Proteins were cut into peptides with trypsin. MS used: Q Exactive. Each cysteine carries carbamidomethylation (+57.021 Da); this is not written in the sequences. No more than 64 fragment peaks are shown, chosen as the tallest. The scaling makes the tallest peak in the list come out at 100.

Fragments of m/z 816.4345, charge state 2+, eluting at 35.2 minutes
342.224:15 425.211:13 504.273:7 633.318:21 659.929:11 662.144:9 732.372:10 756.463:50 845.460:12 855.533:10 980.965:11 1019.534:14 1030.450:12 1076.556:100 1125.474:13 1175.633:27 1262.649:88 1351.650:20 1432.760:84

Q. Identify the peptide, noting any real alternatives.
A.
1. AQGLSVGSSLVEEDKL	99%

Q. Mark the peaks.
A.
504.273,y4
633.318,y5
732.372,y6
845.460,y7
1019.534,y9
1076.556,y10
1175.633,y11
1262.649,y12
1432.760,y14

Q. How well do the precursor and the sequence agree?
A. Theoretical m/z = 816.4280, thus error = +8.0 ppm.

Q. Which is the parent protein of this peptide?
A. Phosphoglycerate kinase 1, chloroplastic (PGK1, Q9LD57), residues 308 to 323 (not unique: other genes encoding it, 4).